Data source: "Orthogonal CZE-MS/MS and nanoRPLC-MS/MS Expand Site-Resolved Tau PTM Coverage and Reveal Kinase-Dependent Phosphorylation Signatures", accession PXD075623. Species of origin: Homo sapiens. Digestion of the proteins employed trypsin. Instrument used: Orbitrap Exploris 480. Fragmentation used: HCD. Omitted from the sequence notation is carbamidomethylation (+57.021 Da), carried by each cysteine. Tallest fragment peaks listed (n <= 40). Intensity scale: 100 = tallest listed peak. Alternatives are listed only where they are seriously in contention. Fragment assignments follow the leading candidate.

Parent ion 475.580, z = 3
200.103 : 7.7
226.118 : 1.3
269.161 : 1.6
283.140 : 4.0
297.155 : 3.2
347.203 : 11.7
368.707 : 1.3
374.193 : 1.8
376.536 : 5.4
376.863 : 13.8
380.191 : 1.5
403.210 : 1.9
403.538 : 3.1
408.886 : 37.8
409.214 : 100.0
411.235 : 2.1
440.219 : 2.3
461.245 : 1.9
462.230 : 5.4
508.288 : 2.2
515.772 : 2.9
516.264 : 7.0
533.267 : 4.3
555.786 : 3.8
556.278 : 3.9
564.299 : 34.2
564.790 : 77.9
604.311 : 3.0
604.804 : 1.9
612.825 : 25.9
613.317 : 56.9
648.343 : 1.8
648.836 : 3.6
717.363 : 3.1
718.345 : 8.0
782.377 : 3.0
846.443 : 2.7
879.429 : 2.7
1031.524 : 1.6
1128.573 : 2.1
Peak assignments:
m/z 347.203: y3
m/z 462.230: y4
m/z 533.267: y5
m/z 718.345: y7
m/z 846.443: y8
m/z 1031.524: y10
m/z 516.264: y10++
m/z 1128.573: y11
m/z 564.790: y11++
m/z 613.317: y12++
m/z 409.214: y12+++
m/z 648.836: y13++
m/z 200.103: b3
m/z 297.155: b4
m/z 555.786: y11-H2O++
m/z 556.278: y11-NH3++
m/z 604.311: y12-H2O++
m/z 604.804: y12-NH3++
m/z 374.193: b9-NH3++
m/z 269.161: a4
m/z 283.140: internal PGQ
m/z 380.191: internal PPGQ
m/z 411.235: internal PGQK
m/z 508.288: internal PPGQK
Peptide: GAAPPGQKGQAN[+0.9840]ATR, 0.98
Mods: deamidation on N12 | Calculated monoisotopic mass: 1423.7168 Da | Matched intensity: 69% | Cleavages seen: 9 of 14 | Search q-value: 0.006 | From protein: Microtubule-associated protein tau (MAPT, P10636) | Position in protein: 473-487 | Species: Homo sapiens